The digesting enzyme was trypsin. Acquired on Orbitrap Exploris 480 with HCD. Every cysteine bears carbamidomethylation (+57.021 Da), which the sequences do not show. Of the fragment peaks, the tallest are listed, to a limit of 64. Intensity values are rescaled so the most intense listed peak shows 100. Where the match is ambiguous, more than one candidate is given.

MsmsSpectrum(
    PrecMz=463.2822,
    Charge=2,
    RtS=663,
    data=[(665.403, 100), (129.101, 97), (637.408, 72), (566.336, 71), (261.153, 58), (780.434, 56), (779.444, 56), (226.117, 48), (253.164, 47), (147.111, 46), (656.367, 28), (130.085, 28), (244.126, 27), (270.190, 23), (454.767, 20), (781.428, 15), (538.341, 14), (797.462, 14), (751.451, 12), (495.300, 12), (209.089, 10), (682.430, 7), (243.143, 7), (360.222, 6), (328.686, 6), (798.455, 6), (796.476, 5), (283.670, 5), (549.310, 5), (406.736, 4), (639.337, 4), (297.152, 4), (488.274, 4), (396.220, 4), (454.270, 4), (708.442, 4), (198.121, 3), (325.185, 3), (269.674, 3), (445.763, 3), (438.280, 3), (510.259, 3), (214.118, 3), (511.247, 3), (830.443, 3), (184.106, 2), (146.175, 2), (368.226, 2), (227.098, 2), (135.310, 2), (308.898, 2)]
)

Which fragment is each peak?
129.101 → y(1)-H2O
130.085 → y(1)-NH3
147.111 → y(1)
214.118 → internal-VN
226.117 → internal-PAG
243.143 → y(2)-H2O
244.126 → y(2)-NH3
253.164 → b(2)-NH3
261.153 → y(2)
270.190 → b(2)
283.670 → b(6)²⁺
297.152 → internal-PAGA
328.686 → y(7)²⁺
360.222 → y(3)
396.220 → internal-PAGAV
406.736 → y(8)²⁺
438.280 → b(4)
454.270 → prec-H2O²⁺
454.767 → prec-NH3²⁺
488.274 → y(5)
495.300 → b(5)
510.259 → internal-PAGAVN
538.341 → a(6)
549.310 → b(6)-NH3
566.336 → b(6)
637.408 → a(7)
639.337 → y(7)-NH3
656.367 → y(7)
665.403 → b(7)
751.451 → a(8)
779.444 → b(8)

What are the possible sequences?
  LRPAGAVNK (confident, 99%)

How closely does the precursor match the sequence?
The m/z should be 463.2825 in theory, so the error is -0.7 ppm.

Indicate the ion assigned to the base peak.
The signal at m/z 665.403 is annotated b(7): the first 7 residues (LRPAGAV), charge 1+.

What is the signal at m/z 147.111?
m/z 147.111, ion y(1), the last residue (K), charge 1+.

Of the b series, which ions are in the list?
b2, b4, b5, b6, b7 and b8.